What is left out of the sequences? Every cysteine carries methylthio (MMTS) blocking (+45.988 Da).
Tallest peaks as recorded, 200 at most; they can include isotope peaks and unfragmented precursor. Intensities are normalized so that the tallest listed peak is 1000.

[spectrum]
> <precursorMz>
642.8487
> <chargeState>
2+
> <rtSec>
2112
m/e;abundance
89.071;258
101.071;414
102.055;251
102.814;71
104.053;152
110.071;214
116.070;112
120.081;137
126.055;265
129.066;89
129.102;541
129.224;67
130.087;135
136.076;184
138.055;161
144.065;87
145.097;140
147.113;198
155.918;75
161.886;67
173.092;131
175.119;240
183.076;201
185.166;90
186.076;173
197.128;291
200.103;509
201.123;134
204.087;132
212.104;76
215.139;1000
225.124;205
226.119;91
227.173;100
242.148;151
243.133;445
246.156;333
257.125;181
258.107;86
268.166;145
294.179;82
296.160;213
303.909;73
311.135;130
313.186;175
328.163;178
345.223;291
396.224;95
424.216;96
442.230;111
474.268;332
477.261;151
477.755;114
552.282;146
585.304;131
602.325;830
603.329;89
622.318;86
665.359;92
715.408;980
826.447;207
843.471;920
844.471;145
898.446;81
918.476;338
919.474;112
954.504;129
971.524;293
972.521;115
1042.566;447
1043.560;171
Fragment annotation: [(175.119, "y1 +R"), (246.156, "y2 +A"), (345.223, "y3 +V"), (474.268, "y4 +E"), (602.325, "y5 +Q"), (715.408, "y6 +I"), (843.471, "y7 +Q"), (971.524, "y8 +Q"), (1042.566, "y9 +A"), (243.133, "b2 +EL"), (442.230, "b4 +AQ"), (585.304, "y5-NH3"), (826.447, "y7-NH3"), (954.504, "y8-NH3"), (477.261, "y8-H2O++"), (477.755, "y8-NH3++"), (225.124, "b2-H2O"), (296.160, "b3-H2O"), (424.216, "b4-H2O"), (552.282, "b5-H2O"), (665.359, "b6-H2O"), (102.055, "a1"), (215.139, "a2"), (200.103, "internal-AQ"), (242.148, "internal-QI"), (257.125, "internal-QQ"), (258.107, "internal-QE"), (313.186, "internal-LAQ"), (328.163, "internal-AQQ"), (101.071, "immonium Q"), (603.329, "y5 isotope"), (844.471, "y7 isotope"), (972.521, "y8 isotope"), (1043.560, "y9 isotope")]
Top candidate: ELAQQIQEVAR, almost certain
Mods: none
Calculated mass: 1283.6834 Da
Precursor mass error: -0.4 ppm
From protein: RNA helicase (LOC103510041, A0A3Q0IZ94)
Taxon: Diaphorina citri
Order not fixed by the main ion series: E1-L2

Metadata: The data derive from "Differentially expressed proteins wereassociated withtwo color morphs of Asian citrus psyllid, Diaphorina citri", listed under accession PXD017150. Source organism: Diaphorina citri. Enzyme used for proteolysis: trypsin. MS used: Q Exactive.